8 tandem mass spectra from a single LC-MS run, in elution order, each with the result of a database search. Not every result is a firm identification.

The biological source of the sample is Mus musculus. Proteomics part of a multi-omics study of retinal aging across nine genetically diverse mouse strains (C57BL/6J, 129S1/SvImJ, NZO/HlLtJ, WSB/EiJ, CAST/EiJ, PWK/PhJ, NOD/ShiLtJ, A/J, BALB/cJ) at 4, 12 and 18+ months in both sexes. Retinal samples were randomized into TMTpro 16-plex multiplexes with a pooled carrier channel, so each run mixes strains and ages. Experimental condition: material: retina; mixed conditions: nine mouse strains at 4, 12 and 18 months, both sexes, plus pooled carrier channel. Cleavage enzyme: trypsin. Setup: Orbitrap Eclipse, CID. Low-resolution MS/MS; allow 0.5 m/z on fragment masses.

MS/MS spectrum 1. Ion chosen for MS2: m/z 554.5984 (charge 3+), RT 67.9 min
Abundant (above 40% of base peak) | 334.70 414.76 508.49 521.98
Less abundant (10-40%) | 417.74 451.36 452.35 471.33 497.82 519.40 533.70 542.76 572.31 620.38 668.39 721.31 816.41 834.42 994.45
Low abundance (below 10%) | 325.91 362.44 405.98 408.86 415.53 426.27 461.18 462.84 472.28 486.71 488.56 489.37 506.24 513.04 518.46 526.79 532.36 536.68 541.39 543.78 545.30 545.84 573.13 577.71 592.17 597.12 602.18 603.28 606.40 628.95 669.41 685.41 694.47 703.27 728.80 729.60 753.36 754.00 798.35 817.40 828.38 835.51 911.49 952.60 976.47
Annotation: y_1 (451.36), y_2 (508.49), y_3 (668.39), y_3^2 (334.70), y_4 (828.38), y_4^2 (414.76), y_5^2 (471.33), y_6^2 (521.98), y_7^2 (572.31), y_8^2 (628.95), y_9^2 (694.47), b_5 (620.38), b_6 (721.31), b_7 (834.42), b_7^2 (417.74), b_8 (994.45), b_8^2 (497.82), b_10^2 (606.40), b_6-H2O (703.27), b_7-H2O (816.41), b_7-H2O^2 (408.86), b_8-H2O (976.47), y_3 M+1 (669.41), b_7-H2O M+1 (817.40), b_7 M+1 (835.51)
Best match: NC(cam)MLTTLC(cam)C(cam)GK(tmtpro), secure, 99%
Mods: carbamidomethylation on C2, carbamidomethylation on C8, carbamidomethylation on C9 and a TMTpro tag on K11
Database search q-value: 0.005

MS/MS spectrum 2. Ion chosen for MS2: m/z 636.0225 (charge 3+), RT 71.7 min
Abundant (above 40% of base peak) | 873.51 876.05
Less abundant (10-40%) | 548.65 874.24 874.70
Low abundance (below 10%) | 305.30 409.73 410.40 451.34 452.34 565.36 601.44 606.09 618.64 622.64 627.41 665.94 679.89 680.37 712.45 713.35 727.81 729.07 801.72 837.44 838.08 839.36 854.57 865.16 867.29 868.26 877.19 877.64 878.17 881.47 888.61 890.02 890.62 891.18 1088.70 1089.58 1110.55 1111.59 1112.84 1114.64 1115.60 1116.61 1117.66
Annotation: y_1 (451.34), y_4^2 (409.73), b_1 (452.34), b_2 (565.36), b_3 (712.45), b_8^2 (679.89), b_3 M+1 (713.35)
Best match: (tmtpro)-FLFC(cam)SENRPK(tmtpro), favoured, 75%

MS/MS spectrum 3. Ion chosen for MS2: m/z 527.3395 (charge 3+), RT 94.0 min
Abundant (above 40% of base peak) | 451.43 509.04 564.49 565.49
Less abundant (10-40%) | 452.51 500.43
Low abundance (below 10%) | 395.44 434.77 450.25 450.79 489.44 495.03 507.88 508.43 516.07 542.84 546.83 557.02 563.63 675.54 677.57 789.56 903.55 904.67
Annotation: y_1 (451.43), y_2 (564.49), y_6^2 (508.43), b_4 (789.56), b_6^2 (509.04), y_3-NH3 (675.54), b_2 or b_7^2 (565.49)
Best match: (tmtpro)-FLE(-h2o)LVQLK(tmtpro), probable, 90% / (tmtpro)-AIWDLILK(tmtpro), outside chance, 5%
Different peptides fit this precursor.
Mods: a TMTpro tag on the N-terminus, dehydration on E3 and a TMTpro tag on K8
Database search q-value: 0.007

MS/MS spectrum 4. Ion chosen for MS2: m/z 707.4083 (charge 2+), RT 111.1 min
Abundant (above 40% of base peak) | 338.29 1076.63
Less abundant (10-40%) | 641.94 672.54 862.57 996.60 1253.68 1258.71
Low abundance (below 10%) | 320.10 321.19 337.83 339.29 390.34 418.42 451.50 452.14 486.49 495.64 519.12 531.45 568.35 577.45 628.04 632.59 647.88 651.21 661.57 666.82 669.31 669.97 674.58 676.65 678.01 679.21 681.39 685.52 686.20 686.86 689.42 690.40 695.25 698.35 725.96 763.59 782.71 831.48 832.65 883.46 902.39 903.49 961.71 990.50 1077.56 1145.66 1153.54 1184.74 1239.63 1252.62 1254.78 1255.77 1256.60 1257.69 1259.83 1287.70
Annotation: y_2 (338.29), y_7 (883.46), y_8 (996.60), b_1 (418.42), b_2 (531.45), b_3 (632.59), b_4 (763.59), b_5 (862.57), b_6 (961.71), b_7 (1076.63), b_8 (1239.63), y_2-NH3 (321.19), a_1 (390.34), b_7 M+1 (1077.56)
Best match: (tmtpro)-LLTMVVDYR, secure, 99%
Mods: a TMTpro tag on the N-terminus
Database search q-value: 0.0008
Cleavage: one end was not made by the enzyme

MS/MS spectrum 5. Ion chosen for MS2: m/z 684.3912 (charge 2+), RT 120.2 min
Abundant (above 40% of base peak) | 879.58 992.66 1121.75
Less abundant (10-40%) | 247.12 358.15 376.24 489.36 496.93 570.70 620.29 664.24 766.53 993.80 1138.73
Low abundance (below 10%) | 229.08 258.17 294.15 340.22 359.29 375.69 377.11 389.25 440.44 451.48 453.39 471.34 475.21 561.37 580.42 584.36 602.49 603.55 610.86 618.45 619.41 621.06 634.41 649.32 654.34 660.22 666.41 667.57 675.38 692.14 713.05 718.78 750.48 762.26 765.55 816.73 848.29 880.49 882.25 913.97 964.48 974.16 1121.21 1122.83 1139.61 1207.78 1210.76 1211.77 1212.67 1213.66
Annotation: y_2 (247.12), y_6 (766.53), y_7 (879.58), b_2 (489.36), b_3 (602.49), b_7 (1121.75), y_3-H2O (358.15), b_2-H2O (471.34), y_3 or b_1 (376.24), y_8 or b_6 (992.66), precursor-H2O^2 (675.38), y_3-H2O M+1 (359.29), y_7 M+1 (880.49), b_7 M+1 (1122.83)
Best match: (tmtpro)-ALIVQYEVE, secure, 99%
Mods: a TMTpro tag on the N-terminus
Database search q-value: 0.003
Cleavage: one end was not made by the enzyme

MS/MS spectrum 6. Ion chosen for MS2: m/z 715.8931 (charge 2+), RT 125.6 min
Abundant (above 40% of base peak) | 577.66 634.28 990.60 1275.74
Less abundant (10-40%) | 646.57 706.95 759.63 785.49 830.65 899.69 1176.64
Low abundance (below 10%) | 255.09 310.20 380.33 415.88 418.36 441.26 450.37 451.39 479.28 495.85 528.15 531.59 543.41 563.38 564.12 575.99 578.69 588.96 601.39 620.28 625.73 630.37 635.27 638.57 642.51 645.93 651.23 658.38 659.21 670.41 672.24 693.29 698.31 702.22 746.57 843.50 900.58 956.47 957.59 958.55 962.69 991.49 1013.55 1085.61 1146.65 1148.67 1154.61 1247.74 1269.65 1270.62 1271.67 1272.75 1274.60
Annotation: y_2 (255.09), y_3 (441.26), y_4 (601.39), y_5 (672.24), y_6 (785.49), y_8 (1013.55), b_1 (418.36), b_2 (531.59), b_3 (646.57), b_4 (759.63), b_5 (830.65), b_6 (990.60), b_7 (1176.64), b_8 (1275.74), a_6 (962.69), a_7 (1148.67), precursor-H2O^2 (706.95), b_6 M+1 (991.49)
Best match: (tmtpro)-ILDIAC(cam)WVH, secure, 99%
Mods: a TMTpro tag on the N-terminus and carbamidomethylation on C6
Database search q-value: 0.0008
Cleavage: one end was not made by the enzyme

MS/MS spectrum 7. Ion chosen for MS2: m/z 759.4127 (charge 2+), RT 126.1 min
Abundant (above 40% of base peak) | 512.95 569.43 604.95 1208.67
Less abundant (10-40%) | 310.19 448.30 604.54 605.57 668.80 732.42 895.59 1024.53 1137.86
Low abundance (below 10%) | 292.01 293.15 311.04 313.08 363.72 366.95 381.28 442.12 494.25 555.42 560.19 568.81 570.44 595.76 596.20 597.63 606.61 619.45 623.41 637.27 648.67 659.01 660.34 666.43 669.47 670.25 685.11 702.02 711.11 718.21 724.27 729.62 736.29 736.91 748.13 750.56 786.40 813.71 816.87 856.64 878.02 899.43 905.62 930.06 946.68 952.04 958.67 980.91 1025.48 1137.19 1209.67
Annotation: y_2 (310.19), y_3 (381.28), y_4 (494.25), y_5 (623.41), b_3 (619.45), b_4 (732.42), b_5 (895.59), b_6 (1024.53), b_7 (1137.86), b_8 (1208.67), y_2-NH3 (293.15), precursor-H2O^2 (750.56), b_6 M+1 (1025.48), b_8 M+1 (1209.67)
Best match: (tmtpro)-TNVLYELAQY, secure, 99%
Mods: a TMTpro tag on the N-terminus
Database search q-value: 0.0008
Cleavage: one end was not made by the enzyme

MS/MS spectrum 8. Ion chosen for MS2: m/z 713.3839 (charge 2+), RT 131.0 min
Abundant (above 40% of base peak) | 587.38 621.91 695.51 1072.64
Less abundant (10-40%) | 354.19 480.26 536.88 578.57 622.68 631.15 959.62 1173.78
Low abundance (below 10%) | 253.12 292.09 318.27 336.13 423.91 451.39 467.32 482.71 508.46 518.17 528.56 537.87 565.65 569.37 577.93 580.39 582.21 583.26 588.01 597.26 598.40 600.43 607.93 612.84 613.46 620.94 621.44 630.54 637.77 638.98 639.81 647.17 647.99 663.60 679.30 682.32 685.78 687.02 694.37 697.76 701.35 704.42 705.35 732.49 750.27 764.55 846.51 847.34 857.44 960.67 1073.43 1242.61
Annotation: y_2 (253.12), y_3 (354.19), y_4 (467.32), b_4 (846.51), b_5 (959.62), b_6 (1072.64), b_7 (1173.78), b_4 M+1 (847.34), b_5 M+1 (960.67)
Best match: (tmtpro)-TYYNLITSF, secure, 99%
Mods: a TMTpro tag on the N-terminus
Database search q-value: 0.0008
Cleavage: one end was not made by the enzyme